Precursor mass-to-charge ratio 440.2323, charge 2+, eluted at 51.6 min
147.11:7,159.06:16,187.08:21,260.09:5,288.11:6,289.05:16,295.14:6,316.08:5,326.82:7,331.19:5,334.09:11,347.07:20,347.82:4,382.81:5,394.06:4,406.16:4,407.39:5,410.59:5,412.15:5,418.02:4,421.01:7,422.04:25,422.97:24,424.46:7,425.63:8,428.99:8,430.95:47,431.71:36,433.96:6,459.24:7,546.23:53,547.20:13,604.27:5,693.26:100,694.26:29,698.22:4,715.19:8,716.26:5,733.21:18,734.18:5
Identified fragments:
y1: 147.11
y2: 260.09
y3: 331.19
y4: 459.24
y5: 546.23
y6: 693.26
y6²⁺: 347.07
y7²⁺: 382.81
b2: 187.08
b3: 334.09
b4: 421.01
b7: 733.21
b3-H2O: 316.08
b7-H2O: 715.19
a2: 159.06
prec-H2O²⁺: 430.95
y5 iso1: 547.20
y6 iso1: 694.26
b7 iso1: 734.18
Sequences that fit:
  N(deam)AFSQALK (0.98)
Molecular formula: C39H62N10O13; Calculated monoisotopic mass: 878.4498 Da; Precursor error: +0.3 ppm; Bonds covered: 7 of 7; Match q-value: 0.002; Source protein: D-tagatose-1,6-bisphosphate aldolase subunit GatY (gatY, Q8X4R2); Protein's organism: Escherichia coli

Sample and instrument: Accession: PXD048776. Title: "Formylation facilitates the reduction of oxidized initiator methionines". The biological source of the sample is Escherichia coli. The sample: method: C18 nanoLC, Orbitrap Fusion Lumos, positive mode, DDA CID. Cleavage enzyme: trypsin. Fragmented using CID. Fragments were measured at unit resolution, so match them within 0.5 m/z.